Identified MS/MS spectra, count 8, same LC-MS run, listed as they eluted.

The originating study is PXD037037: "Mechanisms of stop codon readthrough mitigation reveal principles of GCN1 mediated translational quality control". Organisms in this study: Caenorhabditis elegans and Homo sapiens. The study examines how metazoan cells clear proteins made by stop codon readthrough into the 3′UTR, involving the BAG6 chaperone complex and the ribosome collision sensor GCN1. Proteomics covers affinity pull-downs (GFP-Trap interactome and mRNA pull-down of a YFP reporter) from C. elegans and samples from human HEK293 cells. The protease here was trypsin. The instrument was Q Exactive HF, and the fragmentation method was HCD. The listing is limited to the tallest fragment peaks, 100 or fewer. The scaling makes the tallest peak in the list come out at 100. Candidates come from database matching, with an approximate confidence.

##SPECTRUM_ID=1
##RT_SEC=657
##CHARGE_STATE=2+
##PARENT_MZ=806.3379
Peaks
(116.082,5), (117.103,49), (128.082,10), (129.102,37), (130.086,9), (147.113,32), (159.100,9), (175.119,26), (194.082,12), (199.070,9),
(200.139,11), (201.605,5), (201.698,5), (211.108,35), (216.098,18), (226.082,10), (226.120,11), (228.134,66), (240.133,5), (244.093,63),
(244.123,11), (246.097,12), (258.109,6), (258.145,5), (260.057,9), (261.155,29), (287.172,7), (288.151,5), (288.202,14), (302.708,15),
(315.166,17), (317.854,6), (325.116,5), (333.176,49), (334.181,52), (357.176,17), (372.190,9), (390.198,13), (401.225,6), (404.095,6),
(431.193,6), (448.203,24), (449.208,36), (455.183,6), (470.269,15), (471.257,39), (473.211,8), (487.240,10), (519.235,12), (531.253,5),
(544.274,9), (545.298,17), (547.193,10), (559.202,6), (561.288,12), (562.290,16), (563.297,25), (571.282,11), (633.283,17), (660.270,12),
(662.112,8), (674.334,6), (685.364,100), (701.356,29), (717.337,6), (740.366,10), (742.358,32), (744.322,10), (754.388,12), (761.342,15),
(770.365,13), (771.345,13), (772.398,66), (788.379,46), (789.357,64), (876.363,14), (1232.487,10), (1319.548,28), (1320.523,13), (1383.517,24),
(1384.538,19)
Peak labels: b2 = 228.134, y1-H2O = 129.102, b2-NH3 = 211.108, y1 = 147.113, y2 = 261.155, y5 = 633.283, b3 = 315.166, y6 = 761.342, y7 = 876.363, y3 = 390.198, y4 = 519.235, a2 = 200.139, y6-NH3 = 744.322, y1-NH3 = 130.086, b4 = 372.190, a3 = 287.172
Match: VQSGSEM(+15.99)DQNEENK selected as M+1 (0.99)
Explained intensity: 21%
Backbone bonds with an ion: 10 of 13
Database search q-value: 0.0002
Taxon: Caenorhabditis elegans

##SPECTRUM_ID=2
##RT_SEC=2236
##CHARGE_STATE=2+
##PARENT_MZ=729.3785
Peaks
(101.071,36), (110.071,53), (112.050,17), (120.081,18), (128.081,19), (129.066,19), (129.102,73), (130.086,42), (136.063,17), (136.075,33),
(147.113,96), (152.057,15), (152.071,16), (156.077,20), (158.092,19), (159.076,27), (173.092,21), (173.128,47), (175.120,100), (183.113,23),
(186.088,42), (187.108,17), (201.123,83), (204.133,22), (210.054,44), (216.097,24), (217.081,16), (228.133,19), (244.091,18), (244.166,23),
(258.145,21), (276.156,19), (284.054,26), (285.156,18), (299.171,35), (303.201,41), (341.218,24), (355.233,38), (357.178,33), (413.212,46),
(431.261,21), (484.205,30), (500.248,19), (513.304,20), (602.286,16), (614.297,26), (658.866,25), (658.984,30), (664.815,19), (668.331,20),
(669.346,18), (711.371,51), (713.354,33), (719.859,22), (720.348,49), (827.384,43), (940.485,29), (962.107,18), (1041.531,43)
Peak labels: y1 = 147.113, b2 = 201.123, y1-H2O = 129.102, H immonium = 110.071, prec-NH3^2+ = 720.348, a2 = 173.128, y3 = 413.212, y7 = 827.384, y9 = 1041.531, y1-NH3 = 130.086, Q immonium = 101.071, y6 = 713.354, y6^2+ = 357.178, y8 = 940.485, y5 = 614.297, b2-H2O = 183.113, prec-H2O^2+ = 719.859, y2-H2O = 258.145, y2 = 276.156, y4 = 500.248
Match: ISSQTLNVNSHEK selected as M+1 (0.99)
Explained intensity: 45%
Backbone bonds with an ion: 10 of 12
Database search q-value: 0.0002
Taxon: Caenorhabditis elegans

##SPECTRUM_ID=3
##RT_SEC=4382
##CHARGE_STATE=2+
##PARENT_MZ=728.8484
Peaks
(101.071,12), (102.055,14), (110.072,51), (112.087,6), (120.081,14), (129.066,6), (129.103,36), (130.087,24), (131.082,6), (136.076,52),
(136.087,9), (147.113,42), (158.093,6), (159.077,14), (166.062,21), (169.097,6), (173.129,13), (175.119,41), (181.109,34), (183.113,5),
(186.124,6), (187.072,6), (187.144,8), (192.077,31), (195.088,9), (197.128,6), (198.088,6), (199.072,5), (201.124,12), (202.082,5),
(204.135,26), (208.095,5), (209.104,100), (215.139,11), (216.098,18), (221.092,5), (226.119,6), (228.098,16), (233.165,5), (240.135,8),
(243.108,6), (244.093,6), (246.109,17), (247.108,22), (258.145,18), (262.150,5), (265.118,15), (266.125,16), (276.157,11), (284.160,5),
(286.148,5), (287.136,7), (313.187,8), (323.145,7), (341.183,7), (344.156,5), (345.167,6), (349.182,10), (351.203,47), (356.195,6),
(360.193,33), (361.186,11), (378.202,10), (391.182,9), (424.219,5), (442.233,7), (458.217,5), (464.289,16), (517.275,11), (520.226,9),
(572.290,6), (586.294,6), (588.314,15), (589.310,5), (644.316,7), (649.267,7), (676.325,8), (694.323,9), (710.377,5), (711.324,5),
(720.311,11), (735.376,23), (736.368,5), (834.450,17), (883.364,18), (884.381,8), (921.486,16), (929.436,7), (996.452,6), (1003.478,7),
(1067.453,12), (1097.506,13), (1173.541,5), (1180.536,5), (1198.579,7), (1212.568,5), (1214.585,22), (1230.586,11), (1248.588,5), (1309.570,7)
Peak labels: Y immonium = 136.076, y1 = 147.113, y1-H2O = 129.103, int. TIY-H2O = 360.193, y1-NH3 = 130.087, y2-H2O = 258.145, y7 = 883.364, b3 = 246.109, b3-H2O = 228.098, b2 = 159.077, E immonium = 102.055, y9 = 1097.506, y2 = 276.157, y6 = 720.311, int. TIY = 378.202, y4 = 520.226, y3 = 391.182, b12 = 1309.570, b4-H2O = 341.183, y5 = 649.267, b5-H2O = 442.233, a2 = 131.082, y8 = 996.452, b11 = 1180.536
Match: TGSITIYAEEDEK selected as M+1 (0.99)
Explained intensity: 29%
Backbone bonds with an ion: 11 of 12
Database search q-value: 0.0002
Taxon: Caenorhabditis elegans

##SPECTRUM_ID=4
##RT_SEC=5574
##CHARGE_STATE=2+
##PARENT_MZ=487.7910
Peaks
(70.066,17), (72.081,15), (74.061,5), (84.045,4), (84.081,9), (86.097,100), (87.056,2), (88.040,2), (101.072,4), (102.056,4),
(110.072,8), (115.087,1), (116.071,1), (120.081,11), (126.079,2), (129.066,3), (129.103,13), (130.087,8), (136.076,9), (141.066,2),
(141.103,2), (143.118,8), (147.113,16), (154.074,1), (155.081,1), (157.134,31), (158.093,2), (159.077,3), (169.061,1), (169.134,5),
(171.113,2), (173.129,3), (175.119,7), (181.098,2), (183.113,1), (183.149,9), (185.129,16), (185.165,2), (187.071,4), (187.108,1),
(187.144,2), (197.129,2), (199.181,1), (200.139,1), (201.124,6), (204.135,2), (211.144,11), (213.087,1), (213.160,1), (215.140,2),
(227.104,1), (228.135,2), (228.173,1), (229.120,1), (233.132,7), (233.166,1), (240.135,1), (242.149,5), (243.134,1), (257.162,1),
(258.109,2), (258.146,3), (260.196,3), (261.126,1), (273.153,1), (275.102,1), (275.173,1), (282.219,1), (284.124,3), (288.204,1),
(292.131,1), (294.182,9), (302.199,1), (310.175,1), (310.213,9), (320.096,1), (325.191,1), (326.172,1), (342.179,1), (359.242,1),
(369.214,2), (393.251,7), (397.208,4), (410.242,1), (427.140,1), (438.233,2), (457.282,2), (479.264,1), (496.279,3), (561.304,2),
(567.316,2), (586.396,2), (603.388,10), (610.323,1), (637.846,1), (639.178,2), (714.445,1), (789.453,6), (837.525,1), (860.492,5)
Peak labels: L/I immonium = 86.097, a2 = 157.134, P immonium = 70.066, y1 = 147.113, b2 = 185.129, V immonium = 72.081, y1-H2O = 129.103, F immonium = 120.081, int. PI = 211.144, y5 = 603.388, int. PI-CO = 183.149, y2 = 294.182, K-NH3 immonium = 84.081, int. PIV = 310.213, y1-NH3 = 130.087, y3 = 393.251, y7 = 789.453, b3 = 242.149, y8 = 860.492, int. AG-CO = 101.072, E-H2O immonium = 84.045, int. GE = 187.071, E immonium = 102.056, int. GEPI = 397.208, int. AG = 129.066, int. GE-CO = 159.077, int. GEP = 284.124, int. IV-CO = 185.165, int. AGE = 258.109, int. PIVF = 457.282, int. EP = 227.104, int. GE-H2O = 169.061, int. IV = 213.160, y5^2+ = 302.199
Match: LAGEPIVFK selected as M+1 (0.99)
Explained intensity: 70%
Backbone bonds with an ion: 7 of 8
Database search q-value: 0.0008
Taxon: Caenorhabditis elegans

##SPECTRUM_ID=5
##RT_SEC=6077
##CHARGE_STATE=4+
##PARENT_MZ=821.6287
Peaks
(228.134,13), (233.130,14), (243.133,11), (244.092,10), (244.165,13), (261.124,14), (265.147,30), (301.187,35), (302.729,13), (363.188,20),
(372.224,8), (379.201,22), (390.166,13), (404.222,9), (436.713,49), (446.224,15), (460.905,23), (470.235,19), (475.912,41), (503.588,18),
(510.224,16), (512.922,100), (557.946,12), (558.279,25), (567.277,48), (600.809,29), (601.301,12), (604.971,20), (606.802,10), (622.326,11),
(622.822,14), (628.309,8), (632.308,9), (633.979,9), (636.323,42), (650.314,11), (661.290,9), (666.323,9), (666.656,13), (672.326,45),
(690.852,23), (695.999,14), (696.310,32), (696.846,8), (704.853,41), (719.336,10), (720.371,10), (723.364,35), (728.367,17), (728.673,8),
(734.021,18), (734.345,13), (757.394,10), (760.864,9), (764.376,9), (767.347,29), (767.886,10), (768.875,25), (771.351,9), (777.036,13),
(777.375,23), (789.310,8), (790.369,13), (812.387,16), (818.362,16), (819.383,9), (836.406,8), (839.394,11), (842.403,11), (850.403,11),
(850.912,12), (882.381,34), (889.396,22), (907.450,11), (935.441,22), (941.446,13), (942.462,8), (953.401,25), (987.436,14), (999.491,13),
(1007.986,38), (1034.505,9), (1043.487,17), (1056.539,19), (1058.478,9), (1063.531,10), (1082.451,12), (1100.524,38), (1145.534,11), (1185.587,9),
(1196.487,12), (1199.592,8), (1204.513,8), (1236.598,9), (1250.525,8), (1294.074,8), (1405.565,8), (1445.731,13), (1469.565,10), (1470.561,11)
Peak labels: b13^3+ = 512.922, b7^2+ = 436.713, b14^3+ = 567.277, b17^3+ = 672.326, b11^2+ = 636.323, b12^2+ = 704.853, b17^2+ = 1007.986, b19^2+ = 1100.524, y7 = 882.381, y5 = 696.310, b4^2+ = 265.147, y6 = 767.347, b10^2+ = 600.809, y8 = 953.401, b13^2+ = 768.875, b20^3+ M+1 = 777.375, b6^2+ = 379.201, y3 = 363.188, b15^3+ = 604.971, b12^3+ = 470.235, b19^3+ = 734.021, b18^2+ = 1043.487, y4 = 510.224, y4-CH4SO = 446.224, b18^3+ = 695.999, b20^3+ = 777.036, b8-H2O = 941.446, y9 = 1082.451, b14^2+ M+1 = 850.912, y10 = 1196.487, y13 M+1 = 1470.561, b14^2+ = 850.403, y13 = 1469.565, int. NE = 244.092, b6 = 757.394, b16^3+ = 633.979, y5-CH4SO = 632.308, b18-H2O^2+ = 1034.505
Match: RRTDLDDSLQAHQYLSDANEADAWM(+15.99)SEK selected as M+2 (0.98)
Explained intensity: 53%
Backbone bonds with an ion: 19 of 27
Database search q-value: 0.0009
Taxon: Caenorhabditis elegans

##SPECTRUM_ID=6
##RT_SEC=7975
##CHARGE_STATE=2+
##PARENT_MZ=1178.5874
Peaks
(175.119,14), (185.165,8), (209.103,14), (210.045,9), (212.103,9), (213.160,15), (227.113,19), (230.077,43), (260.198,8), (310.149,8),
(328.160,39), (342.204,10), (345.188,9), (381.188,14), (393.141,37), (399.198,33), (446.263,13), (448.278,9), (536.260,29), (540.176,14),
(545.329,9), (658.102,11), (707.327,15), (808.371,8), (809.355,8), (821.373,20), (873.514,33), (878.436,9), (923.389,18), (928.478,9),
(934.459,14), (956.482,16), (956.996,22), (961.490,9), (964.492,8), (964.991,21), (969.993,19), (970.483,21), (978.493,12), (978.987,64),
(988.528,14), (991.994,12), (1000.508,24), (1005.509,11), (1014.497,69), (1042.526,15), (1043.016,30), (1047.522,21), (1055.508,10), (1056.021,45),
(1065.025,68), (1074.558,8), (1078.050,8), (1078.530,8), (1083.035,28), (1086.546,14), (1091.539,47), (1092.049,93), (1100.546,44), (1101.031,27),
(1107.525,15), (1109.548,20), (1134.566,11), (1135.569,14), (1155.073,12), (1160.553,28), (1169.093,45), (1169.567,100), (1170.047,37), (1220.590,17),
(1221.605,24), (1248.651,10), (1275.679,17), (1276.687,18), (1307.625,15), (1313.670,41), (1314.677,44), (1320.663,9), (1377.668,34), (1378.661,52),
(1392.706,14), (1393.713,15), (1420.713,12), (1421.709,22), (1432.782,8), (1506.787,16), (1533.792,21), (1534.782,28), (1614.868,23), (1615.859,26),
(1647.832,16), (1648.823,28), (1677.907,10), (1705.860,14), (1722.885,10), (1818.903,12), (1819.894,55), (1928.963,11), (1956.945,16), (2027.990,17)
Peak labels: prec-NH3^2+ = 1169.567, y21^2+ = 1092.049, b20^2+ = 1014.497, b21^2+ = 1065.025, b19^2+ = 978.987, b18 = 1819.894, b22-H2O^2+ = 1091.539, prec-H2O^2+ = 1169.093, b21-H2O^2+ = 1056.021, b22^2+ = 1100.546, y3 = 328.160, y4 = 399.198, y5 = 536.260, b16 = 1648.823, y21-H2O^2+ = 1083.035, b14 M+1 = 1421.709, b19-NH3^2+ = 970.483, b15 = 1533.792, y2 = 227.113, b9 = 923.389, b20 = 2027.990, b12 = 1220.590, b19 = 1956.945, y7 = 707.327, b13 = 1307.625, b11 = 1107.525, y4-H2O = 381.188, y2-H2O = 209.103, y11 = 1135.569, b17 = 1705.860, b14 = 1420.713, a19 = 1928.963, b20-H2O^2+ = 1005.509, int. IIN(+0.98) = 342.204, y12 = 1248.651, y3-H2O = 310.149, b8 = 808.371, y14 = 1432.782
Match: GDTSGAYRDALLSIIN(+0.98)GNHATAH selected as M+1 (0.85) or anything else (0.15)
Explained intensity: 50%
Backbone bonds with an ion: 15 of 22
Taxon: Caenorhabditis elegans

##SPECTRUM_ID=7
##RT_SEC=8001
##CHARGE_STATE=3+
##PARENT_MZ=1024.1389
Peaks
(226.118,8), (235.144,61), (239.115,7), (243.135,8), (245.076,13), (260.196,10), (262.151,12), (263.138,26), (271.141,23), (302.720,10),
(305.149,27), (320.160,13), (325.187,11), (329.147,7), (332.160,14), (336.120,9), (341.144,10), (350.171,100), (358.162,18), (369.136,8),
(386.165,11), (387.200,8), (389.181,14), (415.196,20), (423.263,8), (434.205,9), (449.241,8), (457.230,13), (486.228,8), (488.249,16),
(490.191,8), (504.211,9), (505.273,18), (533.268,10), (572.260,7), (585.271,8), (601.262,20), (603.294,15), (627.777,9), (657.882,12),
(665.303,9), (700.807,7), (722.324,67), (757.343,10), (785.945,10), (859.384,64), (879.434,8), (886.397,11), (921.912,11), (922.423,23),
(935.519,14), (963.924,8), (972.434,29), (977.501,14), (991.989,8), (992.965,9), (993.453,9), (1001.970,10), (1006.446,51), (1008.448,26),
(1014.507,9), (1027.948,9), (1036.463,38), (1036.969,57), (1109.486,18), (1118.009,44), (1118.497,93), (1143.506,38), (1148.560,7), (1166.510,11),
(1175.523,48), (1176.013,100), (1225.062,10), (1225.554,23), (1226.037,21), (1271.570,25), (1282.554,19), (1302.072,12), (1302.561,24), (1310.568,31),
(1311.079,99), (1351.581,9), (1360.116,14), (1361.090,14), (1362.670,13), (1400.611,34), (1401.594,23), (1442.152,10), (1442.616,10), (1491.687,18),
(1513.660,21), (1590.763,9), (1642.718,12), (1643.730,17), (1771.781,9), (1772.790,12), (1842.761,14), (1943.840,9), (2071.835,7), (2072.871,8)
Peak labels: b3 = 350.171, b24^2+ = 1311.079, y7 = 722.324, y8 = 859.384, int. VY-CO = 235.144, y19^2+ M+1 = 1036.969, y9 = 1006.446, y21^2+ = 1175.523, y20^2+ = 1118.009, y19^2+ = 1036.463, y10 = 1143.506, y12 = 1400.611, y24^2+ = 1310.568, y17^2+ = 972.434, int. VY = 263.138, y11 = 1271.570, b24-NH3^2+ = 1302.561, int. VGN = 271.141, y22^2+ M+1 = 1225.554, b23^2+ = 1282.554, y5 = 505.273, y20-NH3^2+ = 1109.486, y14 M+1 = 1643.730, b5-H2O = 488.249, b3-H2O = 332.160, y25^2+ = 1360.116, int. YVG = 320.160, y14 = 1642.718, y2 = 262.151, b24-H2O^2+ = 1302.072, y15 M+1 = 1772.790, y16^2+ = 921.912, y15^2+ = 886.397, y21-H2O^2+ = 1166.510, int. GNVD = 386.165, y13^2+ = 757.343, y22^2+ = 1225.062, int. DYG = 336.120, int. YVGN = 434.205, y11-NH3^2+ = 627.777, y6 = 665.303, y17 = 1943.840, y25-NH3^2+ = 1351.581, y19-NH3^2+ = 1027.948, y15 = 1771.781, b4 = 449.241, int. EI = 243.135, y17-NH3^2+ = 963.924, y12^2+ = 700.807, int. NVD = 329.147, y10^2+ = 572.260
Match: SVYVGNVDYGATAEEIEQHFHGC(+57.02)GSVSR selected as M+2 (0.98)
Explained intensity: 61%
Backbone bonds with an ion: 21 of 27
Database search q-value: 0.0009
Taxon: Caenorhabditis elegans

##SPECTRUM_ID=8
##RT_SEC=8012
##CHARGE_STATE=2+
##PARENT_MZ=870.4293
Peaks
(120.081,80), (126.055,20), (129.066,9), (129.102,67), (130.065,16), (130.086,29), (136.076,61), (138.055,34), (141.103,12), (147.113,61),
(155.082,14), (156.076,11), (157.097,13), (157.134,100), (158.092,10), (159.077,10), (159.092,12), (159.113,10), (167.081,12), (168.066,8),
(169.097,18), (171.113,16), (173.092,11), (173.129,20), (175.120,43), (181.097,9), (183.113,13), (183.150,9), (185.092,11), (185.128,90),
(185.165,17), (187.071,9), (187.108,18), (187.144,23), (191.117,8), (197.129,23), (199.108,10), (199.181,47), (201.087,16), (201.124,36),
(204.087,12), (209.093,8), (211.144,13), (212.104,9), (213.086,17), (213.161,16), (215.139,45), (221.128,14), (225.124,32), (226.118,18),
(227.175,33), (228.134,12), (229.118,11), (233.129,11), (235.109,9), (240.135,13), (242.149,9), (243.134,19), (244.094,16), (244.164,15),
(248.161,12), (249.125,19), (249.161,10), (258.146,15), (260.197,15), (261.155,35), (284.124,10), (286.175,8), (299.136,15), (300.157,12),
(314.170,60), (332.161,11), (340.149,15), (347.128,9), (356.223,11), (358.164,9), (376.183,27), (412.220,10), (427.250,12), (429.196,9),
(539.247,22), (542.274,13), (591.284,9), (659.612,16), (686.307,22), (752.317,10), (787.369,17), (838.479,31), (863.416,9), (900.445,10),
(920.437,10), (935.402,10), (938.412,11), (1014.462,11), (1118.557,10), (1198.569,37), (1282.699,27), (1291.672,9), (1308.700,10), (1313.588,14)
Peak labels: a2 = 157.134, b2 = 185.128, F immonium = 120.081, y1-H2O = 129.102, Y immonium = 136.076, y1 = 147.113, b3 = 314.170, y10 = 1198.569, y2 = 261.155, y1-NH3 = 130.086, y3 = 376.183, y5 = 686.307, y4 = 539.247, y6 = 787.369, int. PSN = 299.136, y11 = 1313.588, b5 = 542.274, b4 = 427.250, y7 = 900.445, int. PSNI = 412.220, y10-NH3^2+ = 591.284, a3 = 286.175
Match: AIELDPSNITFYN(+0.98)NK (0.90) or AIELDPSNITFYNN(+0.98)K (0.10)
Same sequence; the site is what is uncertain.
Explained intensity: 40%
Backbone bonds with an ion: 11 of 14
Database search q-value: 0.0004
Taxon: Caenorhabditis elegans